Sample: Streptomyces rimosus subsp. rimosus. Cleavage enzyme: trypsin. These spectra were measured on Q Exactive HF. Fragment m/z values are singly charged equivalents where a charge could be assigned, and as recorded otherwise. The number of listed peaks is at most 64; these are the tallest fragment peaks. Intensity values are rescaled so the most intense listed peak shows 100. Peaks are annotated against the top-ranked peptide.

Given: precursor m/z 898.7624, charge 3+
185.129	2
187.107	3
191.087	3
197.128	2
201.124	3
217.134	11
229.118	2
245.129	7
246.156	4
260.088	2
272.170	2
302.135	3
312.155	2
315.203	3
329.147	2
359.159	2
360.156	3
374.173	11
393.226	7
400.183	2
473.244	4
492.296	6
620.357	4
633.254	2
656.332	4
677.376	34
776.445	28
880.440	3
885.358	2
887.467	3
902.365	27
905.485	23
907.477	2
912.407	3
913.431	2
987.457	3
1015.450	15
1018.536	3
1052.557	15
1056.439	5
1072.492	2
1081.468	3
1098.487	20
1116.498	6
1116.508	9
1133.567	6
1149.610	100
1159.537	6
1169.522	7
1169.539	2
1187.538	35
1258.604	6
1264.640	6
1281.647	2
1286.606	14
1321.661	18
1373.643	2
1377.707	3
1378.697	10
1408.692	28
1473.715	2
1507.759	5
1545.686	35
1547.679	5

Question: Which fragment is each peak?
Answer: 246.156 [y2+]; 393.226 [y3+]; 492.296 [y4+]; 620.357 [y5+]; 677.376 [y6+]; 776.445 [y7+]; 905.485 [y8+]; 1052.557 [y9+]; 1149.610 [y10+]; 1264.640 [y11+]; 1321.661 [y12+]; 1408.692 [y13+]; 1507.759 [y14+]; 902.365 [b7+]; 1015.450 [b8+]; 1116.498 [b9+]; 1187.538 [b10+]; 1286.606 [b11+]; 1373.643 [b12+]; 1545.686 [b14+]; 1098.487 [b9-H2O+]; 1169.522 [b10-H2O+]; 987.457 [a8+]; 1159.537 [a10+]; 1258.604 [a11+]; 187.107 [internal-VS]; 201.124 [internal-DI-CO]; 217.134 [internal-PF-CO]; 229.118 [internal-DI]; 245.129 [internal-PF]; 260.088 [internal-SGD]; 359.159 [internal-VSGD]; 360.156 [internal-DPF]; 374.173 [internal-PFE]; 473.244 [internal-PFEV]

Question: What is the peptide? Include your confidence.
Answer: WADREEDITAVSGDPFEVGQVFAR
Probability: 98%